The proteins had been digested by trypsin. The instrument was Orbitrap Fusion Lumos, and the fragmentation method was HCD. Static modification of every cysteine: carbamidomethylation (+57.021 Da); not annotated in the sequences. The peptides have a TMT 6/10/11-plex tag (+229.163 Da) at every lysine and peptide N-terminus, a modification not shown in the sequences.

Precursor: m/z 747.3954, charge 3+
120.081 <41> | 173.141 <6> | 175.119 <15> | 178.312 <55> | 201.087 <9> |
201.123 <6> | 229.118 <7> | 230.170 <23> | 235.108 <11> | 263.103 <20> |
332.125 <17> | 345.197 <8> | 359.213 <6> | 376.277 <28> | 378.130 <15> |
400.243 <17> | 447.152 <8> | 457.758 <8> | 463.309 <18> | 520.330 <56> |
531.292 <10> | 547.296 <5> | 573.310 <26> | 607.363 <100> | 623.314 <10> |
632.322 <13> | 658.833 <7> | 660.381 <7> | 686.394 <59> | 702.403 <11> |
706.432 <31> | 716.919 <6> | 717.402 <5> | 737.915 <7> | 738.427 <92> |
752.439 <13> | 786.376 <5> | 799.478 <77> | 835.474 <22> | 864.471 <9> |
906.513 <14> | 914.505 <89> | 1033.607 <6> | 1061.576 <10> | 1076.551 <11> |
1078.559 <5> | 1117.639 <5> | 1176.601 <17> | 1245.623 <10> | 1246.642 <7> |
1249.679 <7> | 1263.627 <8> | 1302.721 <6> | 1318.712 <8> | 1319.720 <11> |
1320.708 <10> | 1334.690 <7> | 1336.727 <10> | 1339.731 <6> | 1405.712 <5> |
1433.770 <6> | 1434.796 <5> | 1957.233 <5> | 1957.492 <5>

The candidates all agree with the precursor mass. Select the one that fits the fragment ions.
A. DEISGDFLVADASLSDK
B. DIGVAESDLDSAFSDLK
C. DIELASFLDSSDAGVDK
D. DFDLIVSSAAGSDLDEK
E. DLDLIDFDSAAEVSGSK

Answer E: DLDLIDFDSAAEVSGSK. b and y ions matched in the spectrum: 2 for A, 2 for B, 3 for C, 2 for D and 16 for E.

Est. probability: 99%
Matched peaks:
376.277 → y1
463.309 → y2
520.330 → y3
607.363 → y4
706.432 → y5
835.474 → y6
906.513 → y7
345.197 → b1
573.310 → b3
686.394 → b4
799.478 → b5
914.505 → b6
1061.576 → b7
1176.601 → b8
1263.627 → b9
1405.712 → b11
1245.623 → b9-H2O
201.087 → internal AE
201.123 → internal LD-CO
229.118 → internal LD
235.108 → internal DF-CO
263.103 → internal DF
378.130 → internal DFD
120.081 → imm(F)
230.170 → intact tag